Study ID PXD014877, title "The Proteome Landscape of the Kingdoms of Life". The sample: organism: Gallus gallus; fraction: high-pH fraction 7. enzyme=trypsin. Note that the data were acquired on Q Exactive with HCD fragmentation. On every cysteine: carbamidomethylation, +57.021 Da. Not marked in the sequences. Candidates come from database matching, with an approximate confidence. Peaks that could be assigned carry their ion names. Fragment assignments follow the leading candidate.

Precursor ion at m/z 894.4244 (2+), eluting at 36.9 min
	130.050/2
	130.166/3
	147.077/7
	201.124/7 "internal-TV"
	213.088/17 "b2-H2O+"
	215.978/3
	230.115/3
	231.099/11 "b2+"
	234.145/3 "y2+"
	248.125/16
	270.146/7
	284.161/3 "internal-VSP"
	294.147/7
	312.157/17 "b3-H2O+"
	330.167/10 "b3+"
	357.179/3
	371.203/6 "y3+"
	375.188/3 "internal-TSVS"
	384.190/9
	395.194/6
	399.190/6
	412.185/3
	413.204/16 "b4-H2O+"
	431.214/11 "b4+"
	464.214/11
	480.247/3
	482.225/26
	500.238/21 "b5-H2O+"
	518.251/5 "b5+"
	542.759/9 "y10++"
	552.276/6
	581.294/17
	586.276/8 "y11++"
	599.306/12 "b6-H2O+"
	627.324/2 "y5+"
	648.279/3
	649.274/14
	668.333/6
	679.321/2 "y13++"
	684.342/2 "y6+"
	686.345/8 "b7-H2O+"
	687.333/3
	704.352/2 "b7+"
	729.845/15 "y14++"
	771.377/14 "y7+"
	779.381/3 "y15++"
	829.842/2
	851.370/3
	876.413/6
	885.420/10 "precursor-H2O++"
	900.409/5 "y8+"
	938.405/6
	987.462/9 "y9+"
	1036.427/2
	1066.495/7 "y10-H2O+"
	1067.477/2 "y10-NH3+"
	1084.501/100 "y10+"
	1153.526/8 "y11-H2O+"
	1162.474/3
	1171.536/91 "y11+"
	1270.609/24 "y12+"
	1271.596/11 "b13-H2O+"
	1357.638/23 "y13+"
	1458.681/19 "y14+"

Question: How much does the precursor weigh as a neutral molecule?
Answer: The m/z less the proton mass (1.00728), all multiplied by 2, is 1786.834 Da.

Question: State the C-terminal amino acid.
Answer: K = lysine.

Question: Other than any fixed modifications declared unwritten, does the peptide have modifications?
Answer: None.

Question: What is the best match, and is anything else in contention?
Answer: ETVTSVSPSESGQQHSK
Confidence: 0.99